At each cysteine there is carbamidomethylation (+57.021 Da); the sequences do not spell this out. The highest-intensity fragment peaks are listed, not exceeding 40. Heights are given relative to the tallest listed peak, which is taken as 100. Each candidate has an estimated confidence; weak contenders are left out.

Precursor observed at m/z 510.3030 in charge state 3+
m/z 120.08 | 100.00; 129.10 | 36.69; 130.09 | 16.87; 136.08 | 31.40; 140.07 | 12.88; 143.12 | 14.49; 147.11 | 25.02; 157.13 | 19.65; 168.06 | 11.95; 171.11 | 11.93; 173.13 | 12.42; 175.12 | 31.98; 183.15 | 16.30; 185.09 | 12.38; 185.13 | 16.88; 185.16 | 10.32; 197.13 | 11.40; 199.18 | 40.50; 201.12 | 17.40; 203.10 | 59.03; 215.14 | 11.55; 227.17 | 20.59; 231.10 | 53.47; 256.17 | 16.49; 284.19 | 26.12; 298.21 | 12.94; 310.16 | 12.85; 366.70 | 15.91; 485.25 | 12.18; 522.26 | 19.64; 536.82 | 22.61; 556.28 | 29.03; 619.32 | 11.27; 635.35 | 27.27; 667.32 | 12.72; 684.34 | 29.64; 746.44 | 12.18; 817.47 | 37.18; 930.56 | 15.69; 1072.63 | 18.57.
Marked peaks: 147.11 [y1], 746.44 [y7], 817.47 [y8], 930.56 [y9], 1072.63 [y11], 536.82 [y11²⁺], 231.10 [b2], 129.10 [y1-H2O], 130.09 [y1-NH3], 201.12 [y4-NH3²⁺], 203.10 [a2], 256.17 [int(IAA)], 298.21 [int(LIA)]
Best match: TELIAAIAEKAGLTK (prob. 90%)
Precursor mass error: -0.0 ppm | Intensity explained: 37% | Bond coverage: 6 of 14 | Observed mass: 1527.887 Da

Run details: Digest: trypsin. Spectra were recorded on Q Exactive Plus using HCD fragmentation.